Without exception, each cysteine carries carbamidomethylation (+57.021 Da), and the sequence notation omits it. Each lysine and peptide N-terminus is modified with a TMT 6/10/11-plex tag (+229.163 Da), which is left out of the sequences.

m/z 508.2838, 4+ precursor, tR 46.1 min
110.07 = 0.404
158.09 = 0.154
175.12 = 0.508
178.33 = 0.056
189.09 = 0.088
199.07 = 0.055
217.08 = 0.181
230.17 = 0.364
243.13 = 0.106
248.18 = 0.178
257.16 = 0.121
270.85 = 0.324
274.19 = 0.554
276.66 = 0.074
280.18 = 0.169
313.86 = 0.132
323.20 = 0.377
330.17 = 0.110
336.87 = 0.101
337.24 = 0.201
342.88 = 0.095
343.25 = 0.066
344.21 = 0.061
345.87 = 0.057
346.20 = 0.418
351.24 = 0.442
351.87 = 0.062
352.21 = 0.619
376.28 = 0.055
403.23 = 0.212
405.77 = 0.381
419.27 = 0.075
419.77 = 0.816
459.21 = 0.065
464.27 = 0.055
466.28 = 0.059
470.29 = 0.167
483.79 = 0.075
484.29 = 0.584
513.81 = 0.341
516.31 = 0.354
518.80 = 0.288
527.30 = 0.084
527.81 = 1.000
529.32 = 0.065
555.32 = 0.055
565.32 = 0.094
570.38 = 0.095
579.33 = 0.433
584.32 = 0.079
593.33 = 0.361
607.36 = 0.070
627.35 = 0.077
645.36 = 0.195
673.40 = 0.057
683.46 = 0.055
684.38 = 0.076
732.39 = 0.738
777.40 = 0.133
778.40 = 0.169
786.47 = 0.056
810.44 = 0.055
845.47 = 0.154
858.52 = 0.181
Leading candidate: NKHESMISELEVR
Confidence in the match: 99%
PTMs: only the fixed ones | Chemical formula: C81[13C]8H150N22[15N]2O27S | Precursor mass error: +1.4 ppm | Matched intensity: 67% | Backbone bonds with an ion: 12 of 12 | Protein match: Myosin-11 (MYH11, P35749) | Protein positions: 1030-1042 | Species: Homo sapiens | Precursor neutral mass: 2029.106 Da
Peak assignments: 527.81 b5++, 419.77 b3++, 732.39 y6, 352.21 b5+++, 484.29 b4++, 274.19 y2, 175.12 y1, 351.24 b2++, 110.07 imm. H, 323.20 b4+++, 230.17 tag ion, 593.33 b6++, 516.31 y4, 518.80 b5-H2O++, 403.23 y3, 645.36 y5, 217.08 internal ES, 280.18 b3+++, 158.09 y1-NH3, 845.47 y7, 257.16 y2-NH3, 330.17 internal ISE, 243.13 internal EL, 189.09 internal ES-CO, 584.32 b6-H2O++, 627.35 y5-H2O, 684.38 b8-H2O++, 459.21 internal SELE, 344.21 b1, 199.07 internal ES-H2O, 683.46 b2-H2O

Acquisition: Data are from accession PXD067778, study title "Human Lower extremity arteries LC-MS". Source species: Homo sapiens. The sample: material: lower extremity artery. The proteins underwent trypsin digestion. Tandem mass spectra were obtained on TripleTOF 5600 by means of HCD fragmentation.